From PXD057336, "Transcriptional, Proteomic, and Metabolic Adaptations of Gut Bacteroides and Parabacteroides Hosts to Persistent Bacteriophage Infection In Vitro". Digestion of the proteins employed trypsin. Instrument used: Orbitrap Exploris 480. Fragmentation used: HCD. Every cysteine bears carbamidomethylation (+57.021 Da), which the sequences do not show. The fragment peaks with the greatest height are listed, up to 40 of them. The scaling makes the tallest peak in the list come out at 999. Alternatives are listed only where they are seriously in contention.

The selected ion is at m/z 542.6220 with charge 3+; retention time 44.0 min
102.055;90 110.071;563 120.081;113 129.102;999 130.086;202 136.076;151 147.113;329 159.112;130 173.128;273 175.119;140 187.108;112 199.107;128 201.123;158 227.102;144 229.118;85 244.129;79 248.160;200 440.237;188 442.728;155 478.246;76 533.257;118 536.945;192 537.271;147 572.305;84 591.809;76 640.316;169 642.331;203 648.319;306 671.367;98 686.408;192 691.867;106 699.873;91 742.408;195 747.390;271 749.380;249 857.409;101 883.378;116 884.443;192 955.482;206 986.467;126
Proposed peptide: KDVTGAVAHVGDEVTK, probability 99%
Mods: none; Elemental formula: C69H116N20O25; Precursor error: +1.3 ppm; Share of listed intensity explained: 78%; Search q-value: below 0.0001; Order not shown by the fragments: G5-A6, G11-E13
Fragment annotation: immonium E at 102.055, immonium H at 110.071, y1-H2O at 129.102, y1-NH3 at 130.086, y1 at 147.113, int VT-CO at 173.128, int VT at 201.123, b2-NH3 at 227.102, int EV at 229.118, b2 at 244.129, y2 at 248.160, b9^2 at 440.237, y8^2 at 442.728, y9^2 at 478.246, precursor-NH3^3 at 536.945, b6 at 572.305, y12^2 at 591.809, b13^2 at 640.316, y13^2 at 642.331, y6 at 648.319, b7 at 671.367, y14^2 at 691.867, b8 at 742.408, y7 at 747.390, y15^2 at 749.380, y8 at 884.443, y9 at 955.482